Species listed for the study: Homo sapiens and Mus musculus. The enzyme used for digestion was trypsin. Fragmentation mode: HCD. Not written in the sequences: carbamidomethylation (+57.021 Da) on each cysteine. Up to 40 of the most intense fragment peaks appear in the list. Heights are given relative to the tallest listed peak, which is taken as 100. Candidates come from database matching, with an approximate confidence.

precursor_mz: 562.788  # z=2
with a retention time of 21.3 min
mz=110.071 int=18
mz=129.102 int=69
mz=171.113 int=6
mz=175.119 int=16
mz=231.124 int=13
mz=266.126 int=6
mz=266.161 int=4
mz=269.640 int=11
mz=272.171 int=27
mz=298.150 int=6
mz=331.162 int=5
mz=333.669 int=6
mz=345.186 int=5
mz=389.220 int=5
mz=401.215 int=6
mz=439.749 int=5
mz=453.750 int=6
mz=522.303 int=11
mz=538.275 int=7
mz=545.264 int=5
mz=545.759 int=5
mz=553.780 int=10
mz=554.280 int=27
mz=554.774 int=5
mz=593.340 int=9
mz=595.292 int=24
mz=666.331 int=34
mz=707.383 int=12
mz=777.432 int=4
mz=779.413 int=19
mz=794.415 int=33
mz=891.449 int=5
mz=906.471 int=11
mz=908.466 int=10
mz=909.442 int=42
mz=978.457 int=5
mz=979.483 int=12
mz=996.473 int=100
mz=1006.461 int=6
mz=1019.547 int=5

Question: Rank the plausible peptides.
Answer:
1. KSDSNASFLR: high

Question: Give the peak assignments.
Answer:
m/z 996.473: y9
m/z 909.442: y8
m/z 794.415: y7
m/z 554.280: parent-NH3²⁺
m/z 175.119: y1
m/z 707.383: y6
m/z 522.303: y4
m/z 553.780: parent-H2O²⁺
m/z 593.340: y5
m/z 978.457: y9-H2O
m/z 331.162: b3
m/z 345.186: y6-H2O²⁺
Likely interfering peptide: KHQALQAEIAGHEPR [z=3] - b2 266.161, y2 272.171, y3 401.215, y4 538.275, y5 595.292, y6 666.331, b7 777.432, y7 779.413